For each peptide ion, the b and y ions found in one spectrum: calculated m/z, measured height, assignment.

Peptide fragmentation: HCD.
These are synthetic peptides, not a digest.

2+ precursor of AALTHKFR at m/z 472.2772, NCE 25
401.240 (1.000) y6²⁺
688.389 (0.787) y5
344.698 (0.638) y5²⁺
587.341 (0.632) y4
436.759 (0.436) y7²⁺
801.473 (0.358) y6
450.282 (0.357) y3
322.187 (0.226) y2
256.166 (0.215) b3
175.119 (0.177) y1
143.081 (0.139) b2
357.213 (0.116) b4
294.174 (0.091) y4²⁺
494.272 (0.084) b5

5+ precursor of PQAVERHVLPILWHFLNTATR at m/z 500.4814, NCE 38
409.717 (1.000) b7²⁺
459.251 (0.616) b8²⁺
515.793 (0.508) b9²⁺
822.447 (0.465) y7
818.427 (0.328) b7
276.167 (0.325) y2
226.119 (0.277) b2
480.257 (0.261) y8²⁺
675.378 (0.235) y6
347.204 (0.226) y3
959.506 (0.220) y8
175.119 (0.205) y1
562.294 (0.190) y5
681.368 (0.163) b6
396.224 (0.154) b4
448.251 (0.142) y4
677.404 (0.111) b12²⁺
341.188 (0.101) b6²⁺
564.320 (0.096) b10²⁺
620.862 (0.096) b11²⁺
297.156 (0.086) b3
1145.585 (0.084) y9
1030.579 (0.070) b9
629.838 (0.068) y10²⁺
573.296 (0.052) y9²⁺
734.907 (0.049) y12²⁺
917.495 (0.049) b8
686.380 (0.031) y11²⁺
273.480 (0.031) b7³⁺
344.198 (0.028) b9³⁺
1258.669 (0.028) y10
224.629 (0.016) y4²⁺

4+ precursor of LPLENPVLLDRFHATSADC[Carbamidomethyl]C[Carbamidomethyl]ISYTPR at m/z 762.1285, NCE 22
623.315 (1.000) y5
770.705 (0.306) b20³⁺
736.399 (0.294) y6
536.283 (0.261) y4
808.400 (0.187) b21³⁺
373.219 (0.171) y3
272.172 (0.134) y2
664.018 (0.129) b18³⁺
717.362 (0.123) b19³⁺
896.429 (0.111) y7
837.410 (0.100) b22³⁺
528.734 (0.092) y8²⁺
211.144 (0.065) b2
995.523 (0.060) b18²⁺
448.718 (0.058) y7²⁺
1155.554 (0.052) b20²⁺
368.703 (0.051) y6²⁺
1075.539 (0.042) b19²⁺
945.790 (0.039) y24³⁺
1056.460 (0.036) y8
978.141 (0.033) y25³⁺
572.986 (0.030) b15³⁺
312.161 (0.029) y5²⁺
925.447 (0.029) b24³⁺
567.314 (0.028) b5
938.010 (0.027) b17²⁺
858.975 (0.027) b15²⁺
601.997 (0.026) b16³⁺
453.271 (0.024) b4
625.676 (0.022) b17³⁺
772.933 (0.022) b13²⁺
324.228 (0.019) b3
586.247 (0.019) y9²⁺
1171.487 (0.018) y9
827.067 (0.015) y21³⁺
175.119 (0.014) y1
865.081 (0.013) y22³⁺
908.095 (0.013) y23³⁺
891.765 (0.012) b23³⁺
539.303 (0.011) b14³⁺
1142.036 (0.010) y19²⁺
715.806 (0.007) y12²⁺
647.961 (0.007) y16³⁺
621.766 (0.007) y10²⁺
268.645 (0.006) y4²⁺
515.624 (0.004) b13³⁺

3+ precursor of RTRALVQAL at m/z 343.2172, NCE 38
299.693 (1.000) b5²⁺
132.102 (0.814) y1
349.227 (0.582) b6²⁺
243.151 (0.553) b4²⁺
413.256 (0.466) b7²⁺
207.632 (0.420) b3²⁺
598.378 (0.190) b5
697.447 (0.188) b6
203.139 (0.122) y2
485.294 (0.062) b4
414.257 (0.058) b3
825.505 (0.047) b7
258.156 (0.029) b2

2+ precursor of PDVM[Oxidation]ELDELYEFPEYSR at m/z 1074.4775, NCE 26
651.310 (1.000) y5
798.378 (0.567) y6
1090.484 (0.532) y8
927.421 (0.390) y7
1058.471 (0.261) b9
701.317 (0.243) b6
816.344 (0.235) b7
1447.638 (0.233) y11
1203.568 (0.228) y9
588.233 (0.216) b5
1332.611 (0.196) y10
1350.577 (0.182) b11
459.191 (0.175) b4
945.387 (0.171) b8
1497.645 (0.139) b12
1221.534 (0.131) b10
312.155 (0.120) b3
262.151 (0.106) y2
1560.722 (0.090) y12
213.087 (0.090) b2
425.214 (0.084) y3
1689.764 (0.042) y13
175.119 (0.040) y1
968.438 (0.037) y15²⁺
554.257 (0.036) y4
918.903 (0.018) y14²⁺
1836.800 (0.009) y14

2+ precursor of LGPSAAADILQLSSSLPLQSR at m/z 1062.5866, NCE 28
600.346 (1.000) y5
974.527 (0.561) y9
1328.753 (0.398) y12
1215.669 (0.371) y11
1087.611 (0.329) y10
796.420 (0.253) b9
887.495 (0.250) y8
683.336 (0.224) b8
713.430 (0.160) y6
1037.563 (0.151) b11
909.504 (0.148) b10
1150.647 (0.147) b12
800.462 (0.146) y7
1556.864 (0.146) y14
1627.901 (0.137) y15
977.534 (0.135) y19²⁺
262.151 (0.132) y2
497.272 (0.127) b6
568.309 (0.113) b7
1441.837 (0.112) y13
390.210 (0.101) y3
426.235 (0.098) b5
1698.938 (0.096) y16
1524.827 (0.044) b16
1237.679 (0.041) b13
175.119 (0.040) y1
1006.045 (0.032) y20²⁺
503.294 (0.029) y4
1411.743 (0.027) b15
1324.711 (0.019) b14
355.198 (0.019) b4
1769.976 (0.014) y17
268.166 (0.013) b3

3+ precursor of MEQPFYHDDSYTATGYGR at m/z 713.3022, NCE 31
875.379 (1.000) y15²⁺
553.273 (0.736) y5
624.310 (0.644) y6
725.358 (0.614) y7
261.090 (0.611) b2
671.787 (0.546) y12²⁺
452.225 (0.527) y4
1205.507 (0.469) y11
389.149 (0.313) b3
975.453 (0.295) y9
753.318 (0.281) y13²⁺
1342.566 (0.273) y12
1090.480 (0.273) y10
888.421 (0.180) y8
826.852 (0.130) y14²⁺
175.119 (0.120) y1
232.140 (0.117) y2
395.204 (0.094) y3
1505.629 (0.082) y13
1003.929 (0.045) y17²⁺
1652.698 (0.038) y14
277.140 (0.036) y5²⁺
1250.478 (0.032) b10

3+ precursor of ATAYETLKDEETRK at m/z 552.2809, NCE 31
741.875 (1.000) y12²⁺
706.357 (0.717) y11²⁺
173.092 (0.638) b2
624.825 (0.394) y10²⁺
147.113 (0.325) y1
777.374 (0.277) y6
560.304 (0.249) y9²⁺
792.399 (0.205) y13²⁺
244.129 (0.142) b3
905.469 (0.131) y7
404.262 (0.084) y3
1018.553 (0.069) y8
509.780 (0.067) y8²⁺

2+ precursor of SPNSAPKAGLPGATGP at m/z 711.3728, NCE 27
499.251 (1.000) y6
923.495 (0.953) b10
173.092 (0.920) y2
965.541 (0.725) y11
116.071 (0.479) y1
274.140 (0.432) y3
457.204 (0.406) b5
1148.606 (0.389) b13
1249.654 (0.384) b14
625.330 (0.380) b14²⁺
653.841 (0.375) b15²⁺
574.807 (0.215) b13²⁺
1036.579 (0.173) y12
1306.675 (0.146) b15
386.167 (0.145) b4
299.135 (0.105) b3
185.092 (0.099) b2
667.857 (0.095) y15²⁺
1123.611 (0.092) y13
1077.569 (0.076) b12
1237.654 (0.066) y14
810.410 (0.049) b9
345.177 (0.047) y4
753.389 (0.040) b8

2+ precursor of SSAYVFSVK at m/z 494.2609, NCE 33
742.413 (1.000) y6
579.350 (0.981) y5
480.282 (0.926) y4
813.451 (0.912) y7
175.071 (0.575) b2
333.213 (0.547) y3
147.113 (0.278) y1
246.181 (0.215) y2
246.108 (0.158) b3
900.483 (0.144) y8
409.172 (0.056) b4
371.710 (0.046) y6²⁺
508.240 (0.011) b5
290.179 (0.009) y5²⁺
655.309 (0.009) b6

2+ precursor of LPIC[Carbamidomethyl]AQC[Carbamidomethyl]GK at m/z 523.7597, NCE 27
467.218 (1.000) y8²⁺
723.291 (0.286) y6
836.375 (0.188) y7
211.144 (0.160) b2
933.428 (0.093) y8
563.261 (0.080) y5
418.691 (0.046) y7²⁺
364.165 (0.029) y3
324.228 (0.027) b3
484.259 (0.018) b4
204.134 (0.017) y2
147.113 (0.016) y1
492.223 (0.013) y4
683.354 (0.010) b6
362.149 (0.008) y6²⁺
555.296 (0.008) b5
843.385 (0.005) b7

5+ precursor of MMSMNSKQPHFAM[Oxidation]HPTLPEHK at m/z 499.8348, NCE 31
510.267 (1.000) y4
411.229 (0.970) y7²⁺
284.172 (0.695) y2
821.452 (0.573) y7
147.113 (0.452) y1
779.385 (0.372) y13²⁺
672.335 (0.371) y17³⁺
724.399 (0.351) y6
623.351 (0.325) y5
662.329 (0.232) y11²⁺
716.016 (0.187) y18³⁺
745.026 (0.172) y19³⁺
634.321 (0.172) y16³⁺
263.088 (0.164) b2
413.214 (0.103) y3
730.859 (0.100) y12²⁺
588.795 (0.100) y10²⁺
350.120 (0.095) b3
479.759 (0.064) y8²⁺
1176.583 (0.062) y10
958.510 (0.051) y8
938.389 (0.046) b8
519.926 (0.043) y13³⁺
553.277 (0.041) y9²⁺
1007.999 (0.040) y17²⁺